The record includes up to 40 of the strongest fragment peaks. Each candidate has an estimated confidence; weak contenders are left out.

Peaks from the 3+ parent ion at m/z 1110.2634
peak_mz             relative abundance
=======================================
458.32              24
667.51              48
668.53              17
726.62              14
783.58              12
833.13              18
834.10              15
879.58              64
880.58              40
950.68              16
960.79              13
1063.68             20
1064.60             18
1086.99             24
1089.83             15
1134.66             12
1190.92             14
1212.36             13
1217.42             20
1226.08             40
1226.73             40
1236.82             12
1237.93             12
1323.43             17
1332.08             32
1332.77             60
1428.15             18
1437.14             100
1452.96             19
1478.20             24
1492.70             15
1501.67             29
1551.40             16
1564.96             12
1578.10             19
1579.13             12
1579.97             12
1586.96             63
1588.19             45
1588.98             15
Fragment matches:
667.51,y3 +YQK[TMT6plex]
879.58,y5 +PD
1236.82,y6 +K[TMT6plex]
726.62,y8^2 +NT
1564.96,y9 +L
458.32,b2 +[TMT6plex]-VE
950.68,b6
1063.68,b7 +L
1226.08,b18^2
1332.08,b20^2 +PD
668.53,y3 13C
880.58,y5 13C
Top candidate: [TMT6plex]-VEPMTYLGSSQNEVLNTK[TMT6plex]PDYQK[TMT6plex], probability 0.90
Modified residues: a TMT 6/10/11-plex tag on the N-terminus, a TMT 6/10/11-plex tag on K18 and a TMT 6/10/11-plex tag on K23
Elemental formula: C139[13C]12H241N32[15N]3O46S
Cleavages seen: 8 of 22
Source protein: Kinetochore-associated protein DSN1 homolog (DSN1, Q9H410)
Residues: 254-276
Neutral mass: 3327.768 Da
Order not fixed by the main ion series: V1-E2, P3-Y6, G8-V14, N16-T17, P19-D20, Y21-K23

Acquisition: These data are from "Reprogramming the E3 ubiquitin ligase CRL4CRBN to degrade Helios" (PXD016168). The material is from Homo sapiens. Conditions of this sample: run type: fraction series; strain: Jurkat; material: cells; health: T-cell acute lymphoblastic leukemia cell line; time: 4 hours; tmt channels: vehicle (DMSO) x3, ALV1 1 µM, ALV2 1 µM; fraction: 17. Protein digestion was performed with trypsin. Setup: Orbitrap Fusion Lumos, CID. Expect fragment mass errors of up to 0.5 m/z.